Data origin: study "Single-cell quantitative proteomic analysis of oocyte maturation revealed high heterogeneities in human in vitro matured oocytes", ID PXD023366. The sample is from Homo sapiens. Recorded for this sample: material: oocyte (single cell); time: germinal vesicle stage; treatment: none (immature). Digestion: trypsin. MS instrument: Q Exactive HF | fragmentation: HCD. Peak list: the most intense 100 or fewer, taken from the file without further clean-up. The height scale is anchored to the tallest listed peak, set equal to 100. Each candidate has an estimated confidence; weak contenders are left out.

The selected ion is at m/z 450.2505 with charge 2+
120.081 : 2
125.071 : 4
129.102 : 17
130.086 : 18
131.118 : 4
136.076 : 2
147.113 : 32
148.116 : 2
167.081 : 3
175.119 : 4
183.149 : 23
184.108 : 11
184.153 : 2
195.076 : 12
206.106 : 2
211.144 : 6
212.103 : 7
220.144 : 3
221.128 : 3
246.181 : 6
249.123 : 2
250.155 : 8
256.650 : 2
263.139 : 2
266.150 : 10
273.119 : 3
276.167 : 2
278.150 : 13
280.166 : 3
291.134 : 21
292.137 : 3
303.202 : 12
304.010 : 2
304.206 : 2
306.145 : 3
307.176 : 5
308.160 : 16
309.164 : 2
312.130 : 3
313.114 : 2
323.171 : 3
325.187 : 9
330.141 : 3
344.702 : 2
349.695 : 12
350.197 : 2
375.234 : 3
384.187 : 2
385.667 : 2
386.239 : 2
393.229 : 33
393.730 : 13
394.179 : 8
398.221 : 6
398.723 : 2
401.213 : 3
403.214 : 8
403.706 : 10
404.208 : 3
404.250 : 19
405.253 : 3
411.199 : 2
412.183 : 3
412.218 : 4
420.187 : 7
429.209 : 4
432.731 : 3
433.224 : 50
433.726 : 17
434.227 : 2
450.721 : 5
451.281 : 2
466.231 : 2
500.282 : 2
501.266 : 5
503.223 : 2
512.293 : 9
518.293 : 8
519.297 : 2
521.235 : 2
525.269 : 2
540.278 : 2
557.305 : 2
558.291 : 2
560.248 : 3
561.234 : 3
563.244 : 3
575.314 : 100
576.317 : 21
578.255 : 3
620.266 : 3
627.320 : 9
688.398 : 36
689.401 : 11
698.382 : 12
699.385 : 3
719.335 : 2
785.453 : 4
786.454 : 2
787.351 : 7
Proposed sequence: NPIGNTGVK, probability 0.99
Modified residues: none; Theoretical neutral mass: 898.4872 Da; Precursor mass error: -0.9 ppm; Cleavages seen: 8 of 8; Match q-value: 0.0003; Precursor neutral mass: 898.486 Da; Residues whose order the peaks leave open: none
Annotation:
129.102 → y1-H2O+
130.086 → y1-NH3+
147.113 → y1+
148.116 → y1+ M+1
183.149 → PI-CO internal
184.108 → a2+
184.153 → PI-CO internal M+1
195.076 → b2-NH3+
211.144 → PI internal
212.103 → b2+
246.181 → y2+
273.119 → GNT internal
303.202 → y3+
304.206 → y3+ M+1
307.176 → b3-H2O+
308.160 → b3-NH3+
309.164 → b3-NH3+ M+1
325.187 → b3+
330.141 → GNTG internal
344.702 → y7++
386.239 → y4-H2O+
393.229 → y8++
393.730 → y8++ M+1
404.250 → y4+
405.253 → y4+ M+1
500.282 → y5-H2O+
501.266 → y5-NH3+
518.293 → y5+
519.297 → y5+ M+1
540.278 → PIGNTG internal
557.305 → y6-H2O+
558.291 → y6-NH3+
575.314 → y6+
576.317 → y6+ M+1
688.398 → y7+
689.401 → y7+ M+1
785.453 → y8+
786.454 → y8+ M+1